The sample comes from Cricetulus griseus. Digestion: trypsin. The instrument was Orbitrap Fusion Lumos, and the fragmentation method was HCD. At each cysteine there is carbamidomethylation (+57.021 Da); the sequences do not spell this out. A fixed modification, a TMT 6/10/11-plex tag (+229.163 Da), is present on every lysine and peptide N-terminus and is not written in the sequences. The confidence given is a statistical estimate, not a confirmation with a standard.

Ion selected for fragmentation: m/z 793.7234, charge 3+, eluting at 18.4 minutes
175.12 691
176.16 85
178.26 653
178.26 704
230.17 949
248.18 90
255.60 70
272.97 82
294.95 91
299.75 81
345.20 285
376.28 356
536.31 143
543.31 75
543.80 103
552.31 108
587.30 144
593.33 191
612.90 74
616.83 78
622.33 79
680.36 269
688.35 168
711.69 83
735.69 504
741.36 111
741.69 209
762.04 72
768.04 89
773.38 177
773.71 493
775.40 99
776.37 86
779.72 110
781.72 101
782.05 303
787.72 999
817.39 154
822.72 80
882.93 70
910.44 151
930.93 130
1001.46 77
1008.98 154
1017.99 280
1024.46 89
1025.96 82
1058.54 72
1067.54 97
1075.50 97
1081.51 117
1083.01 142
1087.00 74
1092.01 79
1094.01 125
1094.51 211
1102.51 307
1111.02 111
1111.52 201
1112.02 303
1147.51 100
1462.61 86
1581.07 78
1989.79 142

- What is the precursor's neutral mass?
  The m/z less the proton mass (1.00728), all multiplied by 3, is 2378.148 Da.

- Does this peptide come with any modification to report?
  The answer is no.

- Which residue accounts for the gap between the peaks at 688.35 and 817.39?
  Gap of 129.04 observed, consistent with residue mass 129.04 for glutamate (E).

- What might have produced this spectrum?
  DGGQTESNEEGKENRDR (0.99)

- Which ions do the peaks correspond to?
  787.72 = prec-H2O+++; 230.17 = cleaved tag; 175.12 = y1; 345.20 = b1; 1017.99 = y16++; 1094.51 = b16-NH3++; 773.38 = y11-NH3++; 688.35 = b5; 1008.98 = y16-H2O++; 817.39 = b6; 910.44 = b13++; 587.30 = b4; 552.31 = y7++; 543.80 = y7-NH3++; 1147.51 = b9; 616.83 = y8++; 543.31 = y7-H2O++